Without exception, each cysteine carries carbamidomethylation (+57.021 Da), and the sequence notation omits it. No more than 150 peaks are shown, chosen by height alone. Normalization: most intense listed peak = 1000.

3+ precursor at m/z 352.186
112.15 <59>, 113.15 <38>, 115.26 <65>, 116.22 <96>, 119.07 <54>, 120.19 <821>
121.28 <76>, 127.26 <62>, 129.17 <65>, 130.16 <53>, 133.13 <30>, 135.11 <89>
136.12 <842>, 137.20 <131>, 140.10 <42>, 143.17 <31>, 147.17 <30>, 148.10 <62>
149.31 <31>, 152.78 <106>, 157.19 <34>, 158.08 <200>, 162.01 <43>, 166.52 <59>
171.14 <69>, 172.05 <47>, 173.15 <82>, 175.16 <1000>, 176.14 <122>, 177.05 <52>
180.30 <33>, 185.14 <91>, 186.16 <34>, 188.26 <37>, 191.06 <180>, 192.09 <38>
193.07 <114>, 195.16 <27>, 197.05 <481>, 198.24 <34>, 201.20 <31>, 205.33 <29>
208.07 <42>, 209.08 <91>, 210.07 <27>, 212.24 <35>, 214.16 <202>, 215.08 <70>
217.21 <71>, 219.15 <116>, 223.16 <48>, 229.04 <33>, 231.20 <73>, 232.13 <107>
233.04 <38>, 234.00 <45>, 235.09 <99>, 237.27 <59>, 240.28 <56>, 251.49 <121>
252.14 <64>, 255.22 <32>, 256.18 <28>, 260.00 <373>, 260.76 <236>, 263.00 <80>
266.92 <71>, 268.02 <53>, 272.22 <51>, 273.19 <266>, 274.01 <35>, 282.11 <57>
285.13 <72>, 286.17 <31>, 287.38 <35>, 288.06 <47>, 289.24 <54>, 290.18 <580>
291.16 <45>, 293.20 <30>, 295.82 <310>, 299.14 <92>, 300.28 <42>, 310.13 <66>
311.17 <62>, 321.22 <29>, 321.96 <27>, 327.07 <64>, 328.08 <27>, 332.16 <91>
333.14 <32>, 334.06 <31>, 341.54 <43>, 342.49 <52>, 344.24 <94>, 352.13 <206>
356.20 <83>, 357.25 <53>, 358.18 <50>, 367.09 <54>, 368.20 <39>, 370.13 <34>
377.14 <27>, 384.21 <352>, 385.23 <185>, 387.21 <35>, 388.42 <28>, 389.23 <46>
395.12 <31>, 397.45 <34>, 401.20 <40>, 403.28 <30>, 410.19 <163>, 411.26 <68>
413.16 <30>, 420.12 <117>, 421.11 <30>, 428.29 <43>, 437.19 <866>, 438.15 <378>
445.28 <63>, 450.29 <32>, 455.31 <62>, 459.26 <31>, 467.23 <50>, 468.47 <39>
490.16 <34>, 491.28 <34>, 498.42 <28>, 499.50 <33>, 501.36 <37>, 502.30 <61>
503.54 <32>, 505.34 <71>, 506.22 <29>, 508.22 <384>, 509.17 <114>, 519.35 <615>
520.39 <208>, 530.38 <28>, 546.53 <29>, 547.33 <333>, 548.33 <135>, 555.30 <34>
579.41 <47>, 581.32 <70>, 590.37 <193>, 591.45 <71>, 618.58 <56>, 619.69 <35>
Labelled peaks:
- 175.16: y1
- 437.19: y3
- 136.12: imm(Y)
- 120.19: imm(F)
- 290.18: y2
- 508.22: y4
- 384.21: b4
- 547.33: b5
- 273.19: y2-NH3
- 214.16: b2
- 158.08: y1-NH3
- 548.33: b5+i
- 219.15: y3^2
- 509.17: y4+i
Best candidate: GRLGYAFDR
Confidence: very strong, 99%
Also possible: none found
Chemical formula: C47H71N15O13
Matched intensity: 38%
Backbone bonds with an ion: 6 of 8
Measured neutral mass: 1053.536 Da
Residues whose order the peaks leave open: G1-R2, L3-G4

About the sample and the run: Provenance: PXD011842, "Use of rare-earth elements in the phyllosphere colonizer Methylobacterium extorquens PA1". Taxonomy: Methylorubrum extorquens PA1. Sample details: strain: PA1; material: bacterial cells. Digestion was done with trypsin. The peptide ions were fragmented by HCD; the mass spectrometer was Orbitrap Fusion. Fragments were measured at unit resolution, so match them within 0.5 m/z.